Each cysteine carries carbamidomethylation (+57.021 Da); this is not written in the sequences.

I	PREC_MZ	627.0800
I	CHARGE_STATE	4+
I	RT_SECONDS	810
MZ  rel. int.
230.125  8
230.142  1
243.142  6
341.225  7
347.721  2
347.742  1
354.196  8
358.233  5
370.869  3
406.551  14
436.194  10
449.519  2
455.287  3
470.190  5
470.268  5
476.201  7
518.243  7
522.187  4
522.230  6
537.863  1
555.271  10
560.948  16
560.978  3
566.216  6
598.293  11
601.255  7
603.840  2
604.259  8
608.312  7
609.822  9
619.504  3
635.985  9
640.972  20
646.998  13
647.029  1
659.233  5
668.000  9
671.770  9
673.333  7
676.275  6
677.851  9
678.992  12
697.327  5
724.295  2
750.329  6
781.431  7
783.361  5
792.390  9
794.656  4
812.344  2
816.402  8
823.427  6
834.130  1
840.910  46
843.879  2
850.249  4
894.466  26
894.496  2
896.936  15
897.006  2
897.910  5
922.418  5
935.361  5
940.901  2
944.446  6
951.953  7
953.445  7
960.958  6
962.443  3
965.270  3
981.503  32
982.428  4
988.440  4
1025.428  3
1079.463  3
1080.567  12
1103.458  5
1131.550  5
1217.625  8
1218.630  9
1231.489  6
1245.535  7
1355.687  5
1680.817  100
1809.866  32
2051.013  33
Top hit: ILEVLQEPDNHHVSAEDLYKR (prob. 99%)
Formula: C110H173N31O36 | Precursor mass error: +9.9 ppm | Matched intensity: 50% | Backbone bonds with an ion: 10 of 20 | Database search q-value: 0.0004
Assigned peaks: y10+++ 406.551, b4 455.287, internal QEPD 470.190, y14+++ 560.948, y11++ 677.851, y13-H2O++ 783.361, y13++ 792.390, y6 823.427, y14++ 840.910, y7 894.466, y16-NH3++ 960.958, y8 981.503, y9 1080.567, y19-NH3++ 1131.550, y10 1217.625, y10 M+1 1218.630, y14 1680.817, y15 1809.866, y17 2051.013

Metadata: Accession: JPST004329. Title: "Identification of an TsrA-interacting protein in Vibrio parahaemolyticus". Conditions of this sample: organism: Vibrio parahaemolyticus; strain: RIMD2210633. Digestion protease: trypsin.